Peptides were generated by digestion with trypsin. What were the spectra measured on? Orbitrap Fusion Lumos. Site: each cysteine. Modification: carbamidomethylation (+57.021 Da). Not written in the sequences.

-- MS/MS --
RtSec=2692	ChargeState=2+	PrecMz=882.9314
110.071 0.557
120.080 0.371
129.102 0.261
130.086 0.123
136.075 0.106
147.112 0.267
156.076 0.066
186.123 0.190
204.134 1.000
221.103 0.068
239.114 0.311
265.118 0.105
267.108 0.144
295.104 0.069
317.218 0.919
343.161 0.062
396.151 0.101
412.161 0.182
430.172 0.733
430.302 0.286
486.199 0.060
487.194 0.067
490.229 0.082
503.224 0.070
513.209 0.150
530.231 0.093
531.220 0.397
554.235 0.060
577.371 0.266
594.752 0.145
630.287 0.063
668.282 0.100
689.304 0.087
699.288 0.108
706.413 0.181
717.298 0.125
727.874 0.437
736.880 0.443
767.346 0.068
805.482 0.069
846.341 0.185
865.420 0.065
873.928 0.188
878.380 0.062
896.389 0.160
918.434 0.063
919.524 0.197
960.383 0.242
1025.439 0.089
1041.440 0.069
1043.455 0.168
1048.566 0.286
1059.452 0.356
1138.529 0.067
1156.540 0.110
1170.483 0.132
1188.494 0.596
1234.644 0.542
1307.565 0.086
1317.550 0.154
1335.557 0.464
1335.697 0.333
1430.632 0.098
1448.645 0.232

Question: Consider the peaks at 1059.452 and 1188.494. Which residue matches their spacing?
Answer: The observed gap, 129.042, agrees with the residue mass of glutamate (E), 129.043.

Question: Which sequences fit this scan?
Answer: YEHTWENVEFILGK
Confidence: high, 99%
Other candidates: none in contention

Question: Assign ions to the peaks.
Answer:
mz,ion
204.134,y2
317.218,y3
430.172,b3
1188.494,b9
110.071,imm(H)
1234.644,y10
1335.557,b10
736.880,y12++
727.874,y12-H2O++
531.220,b4
120.080,imm(F)
1059.452,b8
1335.697,y11
239.114,int HT
1048.566,y9
430.302,y4
147.112,y1
577.371,y5
129.102,y1-H2O
960.383,b7
1448.645,b11
919.524,y8
186.123,y2-H2O
873.928,prec-H2O++
846.341,b6
412.161,b3-H2O
706.413,y6
1317.550,b10-H2O
513.209,b4-H2O
594.752,b9++
267.108,int EH
1170.483,b9-H2O
717.298,b5
130.086,y1-NH3
699.288,b5-H2O
136.075,imm(Y)
265.118,a2
668.282,b10++
1430.632,b11-H2O
530.231,b8++
689.304,a5
1307.565,a10
490.229,int NVEF
503.224,a4
805.482,y7
1041.440,b8-H2O
221.103,int HT-H2O
343.161,int ENV
554.235,int EHTW

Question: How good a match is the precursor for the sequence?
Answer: Theoretical m/z = 882.9332, thus error = -2.1 ppm.

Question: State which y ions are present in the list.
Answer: y1, y2, y3, y4, y5, y6, y7, y8, y9, y10, y11 and y12.